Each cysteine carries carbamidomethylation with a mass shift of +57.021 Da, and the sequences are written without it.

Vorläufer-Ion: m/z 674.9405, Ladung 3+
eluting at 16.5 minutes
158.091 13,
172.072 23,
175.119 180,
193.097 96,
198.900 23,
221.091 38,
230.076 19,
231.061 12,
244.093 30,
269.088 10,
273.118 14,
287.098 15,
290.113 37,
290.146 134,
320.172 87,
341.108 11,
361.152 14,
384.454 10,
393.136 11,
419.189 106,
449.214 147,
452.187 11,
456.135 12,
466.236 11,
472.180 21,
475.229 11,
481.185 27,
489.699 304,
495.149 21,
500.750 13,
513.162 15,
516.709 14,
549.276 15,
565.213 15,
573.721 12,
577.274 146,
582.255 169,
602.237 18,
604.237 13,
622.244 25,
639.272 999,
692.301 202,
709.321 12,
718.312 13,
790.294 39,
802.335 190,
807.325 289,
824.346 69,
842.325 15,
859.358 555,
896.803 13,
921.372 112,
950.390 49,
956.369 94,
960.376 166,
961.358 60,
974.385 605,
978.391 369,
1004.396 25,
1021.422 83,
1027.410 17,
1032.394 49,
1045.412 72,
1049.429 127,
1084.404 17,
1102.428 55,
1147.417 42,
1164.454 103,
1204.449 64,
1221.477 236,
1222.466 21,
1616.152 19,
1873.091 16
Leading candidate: RYEQDDNGADGYGYEDR
Match confidence: 99%
Modified residues: none
Chemical formula: C83H115N25O35
Calculated mass: 2021.7987 Da
Precursor error: +0.5 ppm
Explained intensity: 91%
Backbone bonds with an ion: 15 of 16
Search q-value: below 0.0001
Source protein: Uncharacterized protein (SMACR_02856, A0A8S8ZPR3)
Position in protein: 697-713
Protein's organism: Sordaria macrospora
Observed mass: 2021.800 Da
Peak identities: 639.272 -> y5; 974.385 -> y8; 859.358 -> y7; 978.391 -> b8; 489.699 -> b8(2+); 807.325 -> b6; 1221.477 -> b11; 692.301 -> b5; 802.335 -> y6; 175.119 -> y1; 582.255 -> y4; 960.376 -> b8-H2O; 449.214 -> b3; 577.274 -> b4; 290.146 -> y2; 1049.429 -> b9; 921.372 -> b7; 419.189 -> y3; 1164.454 -> b10; 193.097 -> int. GY-CO; 956.369 -> y8-H2O; 320.172 -> b2; 1045.412 -> y9; 1204.449 -> b11-NH3; 961.358 -> b8-NH3; 1032.394 -> b9-NH3; 950.390 -> a8; 790.294 -> b6-NH3; 221.091 -> int. GY; 244.093 -> int. QD; 481.185 -> b8-NH3(2+); 622.244 -> y5-NH3; 172.072 -> int. NG; 230.076 -> int. DN; 602.237 -> b11-H2O(2+); 1027.410 -> y9-H2O; 842.325 -> y7-NH3; 287.098 -> int. DNG; 549.276 -> a4; 516.709 -> b9-NH3(2+); 273.118 -> y2-NH3; 158.091 -> y1-NH3; 231.061 -> int. DD; 573.721 -> b10-H2O(2+); 452.187 -> b7-H2O(2+)

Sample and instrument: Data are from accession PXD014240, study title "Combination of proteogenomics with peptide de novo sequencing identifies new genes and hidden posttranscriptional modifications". The sample was sourced from Sordaria macrospora. Sample conditions: strain: R19027 (wild type); genotype: wild type; genome: PRJNA391581; material: mycelium; time: 7 days; medium: BMM liquid medium; method: trypsin digestion, pH 8. Proteolytic enzyme: trypsin.